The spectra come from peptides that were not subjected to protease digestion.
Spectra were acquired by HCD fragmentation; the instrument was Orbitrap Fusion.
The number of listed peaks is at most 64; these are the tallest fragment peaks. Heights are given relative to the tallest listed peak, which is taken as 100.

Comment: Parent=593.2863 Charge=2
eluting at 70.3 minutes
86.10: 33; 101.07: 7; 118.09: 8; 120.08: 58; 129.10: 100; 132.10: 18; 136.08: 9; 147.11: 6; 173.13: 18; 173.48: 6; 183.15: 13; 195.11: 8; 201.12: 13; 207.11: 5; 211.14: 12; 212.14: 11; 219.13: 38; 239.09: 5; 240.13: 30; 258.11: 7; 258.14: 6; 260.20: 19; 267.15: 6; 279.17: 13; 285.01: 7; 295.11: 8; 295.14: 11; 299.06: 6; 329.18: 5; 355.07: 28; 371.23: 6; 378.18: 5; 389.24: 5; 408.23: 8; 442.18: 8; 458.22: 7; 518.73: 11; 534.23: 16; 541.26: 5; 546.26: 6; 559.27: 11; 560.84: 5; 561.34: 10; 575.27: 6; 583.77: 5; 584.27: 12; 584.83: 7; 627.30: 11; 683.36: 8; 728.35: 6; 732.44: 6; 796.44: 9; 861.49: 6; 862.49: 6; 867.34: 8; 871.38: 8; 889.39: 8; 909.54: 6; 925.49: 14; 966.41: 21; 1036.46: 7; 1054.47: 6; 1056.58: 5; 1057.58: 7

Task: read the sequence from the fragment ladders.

The precursor sits at m/z 593.2863 with charge 2+, so the neutral mass is 1184.558 Da.

y ladder, starting at 19.018 for water plus a proton, read from the C-terminus:
y1 132.10: +113.08 = L/I
y2 279.17: +147.07 = F
y? 627.30: +348.13 = an unread stretch
y? 728.35: +101.05 = T
Difference between MH+ and the last y ion: 457.22 = an unread stretch

b-ion ladder, read starting at the N-terminus, from a single proton (1.007):
b2 201.12: +200.11 = possibly L/I + S, or T + V
b3 329.18: +128.06 = Q
b4 458.22: +129.04 = E
b5 559.27: +101.05 = T
b? 1054.47: +495.20 = an unread stretch
Whole peptide (MH+, less water) minus the last b ion: 113.08 = L/I

So far the sequence reads [200.11]QET[348.13]FL, with masses in place of the unread parts. Read L as L or I.

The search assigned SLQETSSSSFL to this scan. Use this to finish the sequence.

SL weighs 200.116, for the gap of 200.11.
SSSS weighs 348.128, for the gap of 348.13.
Whole peptide: calculated 1184.556 Da, measured 1184.558.

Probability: 0.99
Fragment matches: {"132.10": "y1 +L", "279.17": "y2 +F", "627.30": "y6", "728.35": "y7 +T", "201.12": "b2 +SL", "329.18": "b3 +Q", "458.22": "b4 +E", "559.27": "b5 +T", "1054.47": "b10", "541.26": "b5-18", "889.39": "b9-18", "1036.46": "b10-18", "173.13": "a2", "584.27": "prec-18^2+", "86.10": "imm(L/I)", "101.07": "imm(Q)", "120.08": "imm(F)"}
Probably co-isolated: KM[Oxidation]FFLIEKI [z=2] - y2 260.20, y3 389.24, b5 683.36, b6 796.44, y7 909.54, b7 925.49, y8 1056.58